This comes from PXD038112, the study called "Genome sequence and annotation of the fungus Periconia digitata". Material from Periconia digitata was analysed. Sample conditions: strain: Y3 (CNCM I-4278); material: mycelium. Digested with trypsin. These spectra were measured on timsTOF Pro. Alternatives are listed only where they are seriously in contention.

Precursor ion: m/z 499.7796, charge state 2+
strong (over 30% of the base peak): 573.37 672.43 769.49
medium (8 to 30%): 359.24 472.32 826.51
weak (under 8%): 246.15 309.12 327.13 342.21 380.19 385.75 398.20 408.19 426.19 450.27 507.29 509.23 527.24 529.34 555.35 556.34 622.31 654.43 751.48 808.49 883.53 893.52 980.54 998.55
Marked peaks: y2 = 246.15 | y3 = 359.24 | y4 = 472.32 | y5 = 573.37 | y6 = 672.43 | y7 = 769.49 | y8 = 826.51 | y9 = 883.53 | b4 = 327.13 | b5 = 426.19 | b6 = 527.24 | y3-NH3 = 342.21 | y5-H2O = 555.35 | y5-NH3 = 556.34 | y6-H2O = 654.43 | y7-H2O = 751.48 | y8-H2O = 808.49 | b4-H2O = 309.12 | b5-H2O = 408.19 | b6-H2O = 509.23 | b7-H2O = 622.31 | a5 = 398.20
Top hit: DGGPVTILAR
Assignment confidence: very strong
Other contenders: nothing close
Matched intensity: 93%
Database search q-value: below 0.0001
Measured neutral mass: 997.545 Da
Residues whose order the peaks leave open: A9-R10